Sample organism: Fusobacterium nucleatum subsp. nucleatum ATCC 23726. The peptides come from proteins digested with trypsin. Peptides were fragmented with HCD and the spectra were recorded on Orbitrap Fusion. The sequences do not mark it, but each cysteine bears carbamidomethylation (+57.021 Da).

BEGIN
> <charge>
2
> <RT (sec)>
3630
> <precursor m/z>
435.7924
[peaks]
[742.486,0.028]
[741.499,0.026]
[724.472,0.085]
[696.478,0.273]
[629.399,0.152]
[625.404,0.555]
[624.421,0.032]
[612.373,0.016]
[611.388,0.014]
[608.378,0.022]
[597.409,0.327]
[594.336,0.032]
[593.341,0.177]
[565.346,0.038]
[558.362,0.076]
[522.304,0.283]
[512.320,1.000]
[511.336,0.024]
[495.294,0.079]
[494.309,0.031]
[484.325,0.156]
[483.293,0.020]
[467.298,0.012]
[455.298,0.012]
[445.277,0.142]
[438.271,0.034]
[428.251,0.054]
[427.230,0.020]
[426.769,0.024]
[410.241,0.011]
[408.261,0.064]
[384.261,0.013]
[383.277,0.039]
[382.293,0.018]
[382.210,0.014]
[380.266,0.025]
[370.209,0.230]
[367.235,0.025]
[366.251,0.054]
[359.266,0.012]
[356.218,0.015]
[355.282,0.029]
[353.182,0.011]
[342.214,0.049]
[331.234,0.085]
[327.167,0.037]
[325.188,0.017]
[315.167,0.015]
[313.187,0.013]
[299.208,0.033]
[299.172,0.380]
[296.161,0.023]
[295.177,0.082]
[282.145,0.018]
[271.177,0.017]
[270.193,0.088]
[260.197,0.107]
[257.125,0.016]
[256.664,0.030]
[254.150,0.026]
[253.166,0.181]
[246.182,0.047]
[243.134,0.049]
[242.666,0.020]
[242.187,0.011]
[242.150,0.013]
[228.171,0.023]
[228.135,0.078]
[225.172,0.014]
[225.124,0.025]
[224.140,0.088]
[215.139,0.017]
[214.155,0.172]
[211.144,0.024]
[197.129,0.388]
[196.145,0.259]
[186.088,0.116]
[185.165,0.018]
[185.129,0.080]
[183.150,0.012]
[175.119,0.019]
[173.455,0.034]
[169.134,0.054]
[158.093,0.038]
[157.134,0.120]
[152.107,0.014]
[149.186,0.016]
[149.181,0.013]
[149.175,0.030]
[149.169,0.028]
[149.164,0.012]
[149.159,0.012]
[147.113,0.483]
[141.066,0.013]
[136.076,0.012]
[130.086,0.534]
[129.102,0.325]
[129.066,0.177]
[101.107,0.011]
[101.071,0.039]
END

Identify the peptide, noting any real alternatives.
KIALNAIK (firm)

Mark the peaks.
a1 = 101.107; y1-H2O = 129.102; y1-NH3 = 130.086; y1 = 147.113; b2 = 242.187; y2 = 260.197; internal-ALN = 299.172; y3 = 331.234; internal-ALNA = 370.209; y4-NH3 = 428.251; y4 = 445.277; y5 = 558.362; b6 = 611.388; y6-NH3 = 612.373; y6 = 629.399; a7 = 696.478; b7 = 724.472; y7 = 742.486

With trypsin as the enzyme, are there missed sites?
After K1; 1 in total.

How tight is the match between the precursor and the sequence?
The expected m/z is 435.7922, making the error +0.5 ppm.

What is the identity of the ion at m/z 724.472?
m/z 724.472 is assigned as b7, that is, the first 7 residues (KIALNAI), charge 1+.

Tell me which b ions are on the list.
b2, b6 and b7.